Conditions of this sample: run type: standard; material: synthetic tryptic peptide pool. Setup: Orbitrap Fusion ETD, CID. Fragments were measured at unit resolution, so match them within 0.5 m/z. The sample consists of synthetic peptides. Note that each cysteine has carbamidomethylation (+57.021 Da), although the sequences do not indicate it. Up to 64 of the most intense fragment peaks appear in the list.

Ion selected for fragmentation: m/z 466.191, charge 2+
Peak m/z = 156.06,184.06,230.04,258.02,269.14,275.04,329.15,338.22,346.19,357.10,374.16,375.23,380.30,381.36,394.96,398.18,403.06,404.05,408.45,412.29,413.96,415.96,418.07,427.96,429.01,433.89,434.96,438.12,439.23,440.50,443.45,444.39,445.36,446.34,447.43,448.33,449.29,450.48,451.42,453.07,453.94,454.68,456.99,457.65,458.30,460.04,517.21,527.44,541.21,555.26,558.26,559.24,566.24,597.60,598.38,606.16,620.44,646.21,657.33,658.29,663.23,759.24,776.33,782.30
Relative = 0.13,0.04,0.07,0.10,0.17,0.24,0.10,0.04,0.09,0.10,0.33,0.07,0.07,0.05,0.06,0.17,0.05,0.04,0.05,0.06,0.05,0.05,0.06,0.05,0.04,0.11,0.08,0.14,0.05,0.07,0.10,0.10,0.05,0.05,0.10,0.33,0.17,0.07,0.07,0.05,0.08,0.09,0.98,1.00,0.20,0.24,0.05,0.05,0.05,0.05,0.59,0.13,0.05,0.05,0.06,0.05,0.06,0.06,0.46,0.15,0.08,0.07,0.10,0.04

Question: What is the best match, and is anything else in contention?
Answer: CNVCELH (0.99)

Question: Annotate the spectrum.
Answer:
y1 +H: 156.06
y2 +L: 269.14
y3 +E: 398.18
y4 +C: 558.26
y5 +V: 657.33
y5++: 329.15
b2 +CN: 275.04
b3 +V: 374.16
b5 +CE: 663.23
b6 +L: 776.33
b2-NH3: 258.02
b3-NH3: 357.10
b4-NH3: 517.21
b5-NH3: 646.21
b6-NH3: 759.24
a3: 346.19
precursor-H2O++: 457.65
b3 isotope: 375.23
y4 isotope: 559.24
y5 isotope: 658.29

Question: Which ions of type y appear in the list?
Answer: y1, y2, y3, y4 and y5.

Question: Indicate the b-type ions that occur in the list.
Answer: b2, b3, b5 and b6.

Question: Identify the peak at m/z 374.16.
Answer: The peak at m/z 374.16 belongs to b3, i.e. the first 3 residues (CNV), charge 1+.